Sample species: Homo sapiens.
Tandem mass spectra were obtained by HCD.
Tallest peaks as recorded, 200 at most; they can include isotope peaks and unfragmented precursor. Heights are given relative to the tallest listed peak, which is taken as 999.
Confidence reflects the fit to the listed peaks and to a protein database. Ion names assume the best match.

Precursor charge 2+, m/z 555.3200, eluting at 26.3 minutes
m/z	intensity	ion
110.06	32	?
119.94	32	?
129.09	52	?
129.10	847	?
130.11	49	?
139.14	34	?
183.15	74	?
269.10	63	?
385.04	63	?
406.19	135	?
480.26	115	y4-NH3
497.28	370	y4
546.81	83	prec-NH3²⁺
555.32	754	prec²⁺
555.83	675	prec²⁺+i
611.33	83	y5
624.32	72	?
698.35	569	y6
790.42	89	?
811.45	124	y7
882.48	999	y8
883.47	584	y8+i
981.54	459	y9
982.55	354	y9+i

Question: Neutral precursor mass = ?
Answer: From (m/z − 1.00728) × 2 we get 1108.625 Da.

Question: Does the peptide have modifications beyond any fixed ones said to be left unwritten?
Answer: The answer is no.

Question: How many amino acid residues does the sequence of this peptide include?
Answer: Its length is 10 residues.

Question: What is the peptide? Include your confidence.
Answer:
* KVAISNPPQR 0.90

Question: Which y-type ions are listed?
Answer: y4, y5, y6, y7, y8 and y9.